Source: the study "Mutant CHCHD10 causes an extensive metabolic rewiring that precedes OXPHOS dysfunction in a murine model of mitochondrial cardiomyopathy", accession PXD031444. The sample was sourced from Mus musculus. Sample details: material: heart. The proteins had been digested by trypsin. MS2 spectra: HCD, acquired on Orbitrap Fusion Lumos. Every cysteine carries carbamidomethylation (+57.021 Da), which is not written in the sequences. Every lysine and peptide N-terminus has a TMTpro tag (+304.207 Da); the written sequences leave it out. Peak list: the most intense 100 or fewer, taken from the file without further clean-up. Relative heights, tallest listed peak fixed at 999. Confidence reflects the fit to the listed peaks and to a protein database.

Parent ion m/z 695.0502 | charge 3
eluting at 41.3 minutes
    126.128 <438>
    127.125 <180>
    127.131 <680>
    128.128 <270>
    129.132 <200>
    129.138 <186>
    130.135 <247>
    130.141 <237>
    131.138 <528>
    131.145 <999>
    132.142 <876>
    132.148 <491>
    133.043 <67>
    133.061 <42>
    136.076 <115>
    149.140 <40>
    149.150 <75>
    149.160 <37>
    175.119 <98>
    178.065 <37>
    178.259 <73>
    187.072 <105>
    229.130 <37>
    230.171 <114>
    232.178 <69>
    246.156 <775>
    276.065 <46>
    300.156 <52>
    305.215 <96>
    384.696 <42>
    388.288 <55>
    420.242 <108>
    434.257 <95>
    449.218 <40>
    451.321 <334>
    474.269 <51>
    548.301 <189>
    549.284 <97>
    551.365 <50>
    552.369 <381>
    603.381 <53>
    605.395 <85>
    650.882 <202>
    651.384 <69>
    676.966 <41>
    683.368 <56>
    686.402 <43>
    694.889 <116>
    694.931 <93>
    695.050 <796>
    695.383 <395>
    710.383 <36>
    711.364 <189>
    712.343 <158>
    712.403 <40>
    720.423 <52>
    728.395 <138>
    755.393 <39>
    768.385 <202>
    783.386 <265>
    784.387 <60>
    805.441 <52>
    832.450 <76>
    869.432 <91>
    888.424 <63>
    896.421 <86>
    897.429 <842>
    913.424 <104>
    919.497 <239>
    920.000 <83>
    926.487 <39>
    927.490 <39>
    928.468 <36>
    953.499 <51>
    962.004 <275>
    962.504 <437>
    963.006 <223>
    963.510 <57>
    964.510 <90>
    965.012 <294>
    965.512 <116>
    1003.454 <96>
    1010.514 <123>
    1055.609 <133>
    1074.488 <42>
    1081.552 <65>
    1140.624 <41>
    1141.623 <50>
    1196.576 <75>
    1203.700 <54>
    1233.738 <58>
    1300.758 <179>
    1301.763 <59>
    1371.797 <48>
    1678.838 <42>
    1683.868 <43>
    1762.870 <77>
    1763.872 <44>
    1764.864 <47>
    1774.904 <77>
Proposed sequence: DEYAPPKAELDAR
Estimated probability: 99%
Not ruled out: none
Mods: only the fixed ones | Theoretical neutral mass: 2082.1243 Da | Precursor error: +2.2 ppm | Intensity explained: 58% | Bonds covered: 8 of 12 | From protein: Titin (Ttn, A2ASS6) | Protein positions: 30828-30840 | Species: Mus musculus | Stretches of unproven order: P6-E9, L10-D11
Annotated peaks: 126.128 [reporter ion], 127.125 [reporter ion], 127.131 [reporter ion], 128.128 [reporter ion], 129.132 [reporter ion], 129.138 [reporter ion], 130.135 [reporter ion], 130.141 [reporter ion], 131.138 [reporter ion], 131.145 [reporter ion], 132.142 [reporter ion], 132.148 [reporter ion], 136.076 [imm. Y], 175.119 [y1], 229.130 [y2-NH3], 246.156 [y2], 300.156 [LDA internal], 305.215 [whole tag], 420.242 [b1], 474.269 [y4], 549.284 [b2], 650.882 [y9^2], 651.384 [y9^2+i], 686.402 [y10^2], 695.050 [prec^3], 695.383 [prec^3+i], 712.343 [b3], 755.393 [a4], 783.386 [b4], 784.387 [b4+i], 805.441 [b9^2], 832.450 [y12^2], 919.497 [b11^2], 920.000 [b11^2+i], 1203.700 [y8], 1300.758 [y9], 1301.763 [y9+i], 1371.797 [y10]